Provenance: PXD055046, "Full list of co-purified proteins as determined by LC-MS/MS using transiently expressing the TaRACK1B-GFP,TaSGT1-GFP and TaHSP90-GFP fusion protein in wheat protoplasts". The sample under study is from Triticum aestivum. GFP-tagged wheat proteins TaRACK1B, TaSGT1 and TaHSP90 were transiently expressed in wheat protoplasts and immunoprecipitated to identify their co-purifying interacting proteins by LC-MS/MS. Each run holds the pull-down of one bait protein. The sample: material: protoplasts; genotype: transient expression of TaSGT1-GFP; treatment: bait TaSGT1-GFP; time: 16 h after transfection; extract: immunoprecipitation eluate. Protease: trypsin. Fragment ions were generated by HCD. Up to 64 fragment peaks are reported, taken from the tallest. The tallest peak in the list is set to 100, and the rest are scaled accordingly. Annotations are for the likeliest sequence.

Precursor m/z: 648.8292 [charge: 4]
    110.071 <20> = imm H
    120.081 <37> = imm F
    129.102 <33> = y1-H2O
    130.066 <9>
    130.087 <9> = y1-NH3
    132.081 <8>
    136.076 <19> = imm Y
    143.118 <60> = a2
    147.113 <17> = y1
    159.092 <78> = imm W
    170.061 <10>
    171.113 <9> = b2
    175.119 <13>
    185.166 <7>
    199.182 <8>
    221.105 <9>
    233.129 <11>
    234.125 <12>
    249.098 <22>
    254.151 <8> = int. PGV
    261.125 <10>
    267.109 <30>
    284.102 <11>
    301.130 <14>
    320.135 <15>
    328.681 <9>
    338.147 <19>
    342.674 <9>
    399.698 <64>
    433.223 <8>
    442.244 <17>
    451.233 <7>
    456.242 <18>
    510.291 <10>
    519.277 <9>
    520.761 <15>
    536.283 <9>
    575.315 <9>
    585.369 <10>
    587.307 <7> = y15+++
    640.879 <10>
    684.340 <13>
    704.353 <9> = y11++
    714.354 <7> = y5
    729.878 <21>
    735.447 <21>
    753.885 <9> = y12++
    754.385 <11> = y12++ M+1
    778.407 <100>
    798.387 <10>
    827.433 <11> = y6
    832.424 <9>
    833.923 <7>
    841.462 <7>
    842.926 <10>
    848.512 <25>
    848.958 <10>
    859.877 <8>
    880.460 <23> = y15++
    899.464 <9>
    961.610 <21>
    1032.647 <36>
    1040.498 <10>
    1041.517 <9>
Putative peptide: GIWNFTNPGVVSHNEILEM(ox)YKK 90%
Formula: C118H178N30O34S | Monoisotopic mass: 2591.2842 Da | Share of listed intensity explained: 33% | Bond coverage: 7 of 21 | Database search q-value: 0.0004 | Measured neutral mass: 2591.288 Da | Stretches of unproven order: G1-I2, W3-N7, P8-V10, S12-I16, E18-K21